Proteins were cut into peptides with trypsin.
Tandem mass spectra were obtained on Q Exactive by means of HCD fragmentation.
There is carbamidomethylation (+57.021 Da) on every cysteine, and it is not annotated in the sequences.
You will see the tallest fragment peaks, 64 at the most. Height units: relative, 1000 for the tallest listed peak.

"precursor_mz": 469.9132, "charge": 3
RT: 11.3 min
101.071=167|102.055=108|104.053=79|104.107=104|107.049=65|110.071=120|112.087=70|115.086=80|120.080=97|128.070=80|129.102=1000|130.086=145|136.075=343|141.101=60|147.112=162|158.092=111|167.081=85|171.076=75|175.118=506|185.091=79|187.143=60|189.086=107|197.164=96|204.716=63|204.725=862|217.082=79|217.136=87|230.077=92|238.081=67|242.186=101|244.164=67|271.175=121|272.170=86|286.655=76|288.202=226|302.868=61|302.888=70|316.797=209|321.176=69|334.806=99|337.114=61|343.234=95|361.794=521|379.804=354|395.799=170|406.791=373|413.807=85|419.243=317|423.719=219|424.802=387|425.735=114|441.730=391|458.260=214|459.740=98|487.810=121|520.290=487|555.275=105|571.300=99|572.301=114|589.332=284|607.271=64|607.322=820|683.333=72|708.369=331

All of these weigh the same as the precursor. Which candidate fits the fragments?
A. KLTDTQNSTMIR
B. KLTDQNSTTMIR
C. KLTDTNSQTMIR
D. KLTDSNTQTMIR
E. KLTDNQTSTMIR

E

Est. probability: 0.99
Peak identities: y(1) at 175.12, y(2) at 288.20, y(3) at 419.24, y(4) at 520.29, y(5) at 607.32, y(6) at 708.37, b(2) at 242.19, b(3) at 343.23, b(4) at 458.26, b(5) at 572.30, b(5)(2+) at 286.66, y(1)-NH3 at 158.09, y(2)-NH3 at 271.18, b(5)-NH3 at 555.28, b(6)-NH3 at 683.33, immonium Q at 101.07, immonium M at 104.05, immonium R-NH3 at 112.09